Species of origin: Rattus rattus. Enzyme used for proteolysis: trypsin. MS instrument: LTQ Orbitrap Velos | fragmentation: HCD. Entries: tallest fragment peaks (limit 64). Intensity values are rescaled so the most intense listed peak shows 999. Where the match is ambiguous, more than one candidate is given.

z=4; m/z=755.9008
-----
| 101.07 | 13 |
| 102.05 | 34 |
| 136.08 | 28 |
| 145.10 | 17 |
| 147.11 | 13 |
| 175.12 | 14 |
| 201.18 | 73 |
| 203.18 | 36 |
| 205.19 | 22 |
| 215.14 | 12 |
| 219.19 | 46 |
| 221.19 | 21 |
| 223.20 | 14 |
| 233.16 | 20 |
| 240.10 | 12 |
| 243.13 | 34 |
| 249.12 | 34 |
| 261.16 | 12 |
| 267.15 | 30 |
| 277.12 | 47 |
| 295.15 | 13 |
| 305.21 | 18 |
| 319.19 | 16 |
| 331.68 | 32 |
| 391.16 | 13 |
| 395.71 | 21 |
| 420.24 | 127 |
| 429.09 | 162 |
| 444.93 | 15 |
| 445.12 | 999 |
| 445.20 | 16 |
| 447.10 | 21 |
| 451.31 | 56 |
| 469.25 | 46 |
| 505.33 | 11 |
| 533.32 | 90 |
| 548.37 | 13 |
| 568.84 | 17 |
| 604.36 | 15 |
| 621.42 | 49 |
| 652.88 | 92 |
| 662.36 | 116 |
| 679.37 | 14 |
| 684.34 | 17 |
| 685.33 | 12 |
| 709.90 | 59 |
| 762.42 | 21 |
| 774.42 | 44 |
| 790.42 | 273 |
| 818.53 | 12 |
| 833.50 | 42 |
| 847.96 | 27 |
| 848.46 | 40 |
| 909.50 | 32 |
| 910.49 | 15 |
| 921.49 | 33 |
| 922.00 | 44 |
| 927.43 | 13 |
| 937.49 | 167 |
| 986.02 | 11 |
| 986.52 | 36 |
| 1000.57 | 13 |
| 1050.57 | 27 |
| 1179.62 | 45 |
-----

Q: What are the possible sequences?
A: [iTRAQ8plex]-DIEQFIEFFENPAFRPDGLK[iTRAQ8plex] 99%

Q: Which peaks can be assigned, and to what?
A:
- 451.31: y1
- 621.42: y3
- 833.50: y5
- 568.84: y7 2+
- 604.36: y8 2+
- 652.88: y9 2+
- 709.90: y10 2+
- 774.42: y11 2+
- 847.96: y12 2+
- 921.49: y13 2+
- 986.02: y14 2+
- 420.24: b1
- 533.32: b2
- 662.36: b3
- 790.42: b4
- 937.49: b5
- 1050.57: b6
- 1179.62: b7
- 505.33: a2
- 762.42: a4
- 909.50: a5
- 391.16: internal FEN
- 684.34: internal PAFRPD
- 101.07: immonium Q
- 102.05: immonium E
- 305.21: intact tag
- 848.46: y12 2+ 13C
- 910.49: a5 13C
- 922.00: y13 2+ 13C

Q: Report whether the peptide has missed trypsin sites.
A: Missed sites: 0.

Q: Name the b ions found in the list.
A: b1, b2, b3, b4, b5, b6 and b7.

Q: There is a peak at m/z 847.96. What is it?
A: Peak at m/z 847.96, assigned y12 2+: the last 12 residues (FENPAFRPDGLK), charge 2+.

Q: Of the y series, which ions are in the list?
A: y1, y3, y5, y7, y8, y9, y10, y11, y12, y13 and y14.